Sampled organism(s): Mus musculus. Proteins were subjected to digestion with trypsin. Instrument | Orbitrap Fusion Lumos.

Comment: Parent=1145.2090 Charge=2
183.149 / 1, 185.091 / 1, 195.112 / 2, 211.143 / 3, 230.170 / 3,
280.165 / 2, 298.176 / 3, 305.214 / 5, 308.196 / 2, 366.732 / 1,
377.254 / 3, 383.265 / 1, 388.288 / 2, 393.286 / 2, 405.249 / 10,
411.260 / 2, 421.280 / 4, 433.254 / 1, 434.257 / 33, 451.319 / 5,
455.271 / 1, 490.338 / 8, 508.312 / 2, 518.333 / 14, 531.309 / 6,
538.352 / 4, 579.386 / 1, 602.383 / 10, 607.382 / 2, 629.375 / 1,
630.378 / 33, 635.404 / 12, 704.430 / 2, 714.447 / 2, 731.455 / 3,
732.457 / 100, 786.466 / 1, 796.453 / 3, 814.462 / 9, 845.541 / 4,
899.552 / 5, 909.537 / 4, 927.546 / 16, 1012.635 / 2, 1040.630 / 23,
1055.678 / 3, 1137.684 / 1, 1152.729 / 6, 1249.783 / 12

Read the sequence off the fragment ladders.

The neutral mass calculated from the precursor m/z 1145.2090 and charge 2+ is 2288.403 Da.

The y series goes from the C-terminus, and its starting value is water plus a proton (19.018):
y1 451.319: +432.301 = K(+304.21)
y2 538.352: +87.033 = S
y3 635.404: +97.052 = P
y4 732.457: +97.053 = P
y5 845.541: +113.084 = L/I
y7 1055.678: +210.137 = a gap that could be L/I + P
y8 1152.729: +97.051 = P
y9 1249.783: +97.054 = P
Step from the last y ion to MH+: 1039.63 = a gap that this step does not resolve

Reading the b ions from the N-terminus, with a proton (1.007) as the start:
b1 434.257: +433.250 = E with the terminal +304.21
b2 531.309: +97.052 = P
b3 630.378: +99.069 = V
b5 814.462: +184.084 = a gap that could be P + S
b6 927.546: +113.084 = L/I
b7 1040.630: +113.084 = L/I
b8 1137.684: +97.054 = P

What the steps support is (tmtpro)-EPV{184.084}LLPP{210.137}LPPSK(tmtpro); they leave the rest open. L is written for L/I.

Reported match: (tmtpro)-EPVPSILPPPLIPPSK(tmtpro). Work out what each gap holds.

PS accounts for the 184.084 gap (calc. 184.085).
PL accounts for the 210.137 gap (calc. 210.137).
Calculated mass 2288.400 Da; observed 2288.403 Da.

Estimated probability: 99%
Annotation: 183.15 is internal LP-28, 185.09 is internal PS, 195.11 is internal PP, 211.14 is internal LP, 280.17 is internal PSI-18, 298.18 is internal PSI, 305.21 is intact tag, 308.20 is internal LPP, 405.25 is internal LPPP, 411.26 is internal PSIL, 421.28 is internal ILPP, 434.26 is b1, 451.32 is y1, 508.31 is internal PSILP, 518.33 is internal PPPLI, 531.31 is b2, 538.35 is y2, 602.38 is a3, 607.38 is internal PVPSIL, 630.38 is b3, 635.40 is y3, 714.45 is y4-18, 732.46 is y4, 786.47 is a5, 796.45 is b5-18, 814.46 is b5, 845.54 is y5, 899.55 is a6, 909.54 is b6-18, 927.55 is b6, 1012.64 is a7, 1040.63 is b7, 1055.68 is y7, 1137.68 is b8, 1152.73 is y8, 1249.78 is y9